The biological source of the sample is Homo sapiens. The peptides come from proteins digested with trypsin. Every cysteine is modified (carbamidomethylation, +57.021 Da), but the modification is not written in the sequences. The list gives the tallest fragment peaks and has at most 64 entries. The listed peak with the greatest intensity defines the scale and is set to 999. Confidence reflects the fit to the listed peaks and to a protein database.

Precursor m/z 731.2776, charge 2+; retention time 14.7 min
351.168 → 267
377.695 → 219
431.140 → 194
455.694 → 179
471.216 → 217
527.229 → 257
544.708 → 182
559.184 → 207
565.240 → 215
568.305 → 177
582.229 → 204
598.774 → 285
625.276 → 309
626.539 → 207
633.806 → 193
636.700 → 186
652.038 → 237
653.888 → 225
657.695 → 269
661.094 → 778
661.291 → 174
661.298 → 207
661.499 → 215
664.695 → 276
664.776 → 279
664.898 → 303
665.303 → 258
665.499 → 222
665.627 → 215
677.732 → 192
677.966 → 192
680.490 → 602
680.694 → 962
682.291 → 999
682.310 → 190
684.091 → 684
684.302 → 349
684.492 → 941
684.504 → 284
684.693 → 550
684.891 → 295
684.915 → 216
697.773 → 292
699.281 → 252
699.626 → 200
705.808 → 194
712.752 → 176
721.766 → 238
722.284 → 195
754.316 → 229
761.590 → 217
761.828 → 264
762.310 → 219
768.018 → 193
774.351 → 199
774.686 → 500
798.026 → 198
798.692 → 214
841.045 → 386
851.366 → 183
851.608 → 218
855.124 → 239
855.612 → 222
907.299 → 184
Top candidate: LSHS[+79.9663]MSPDAQDGH
Reliability: more likely than not
Other possibilities: LSHSMS[+79.9663]PDAQDGH (less likely)
Neutral mass: 1460.541 Da
What each peak is, taking the likeliest candidate:
- 527.229: y5
- 582.229: y11-H3PO4²⁺
- 625.276: b6-H3PO4
- 682.291: p-H3PO4²⁺
- 722.284: p-H2O²⁺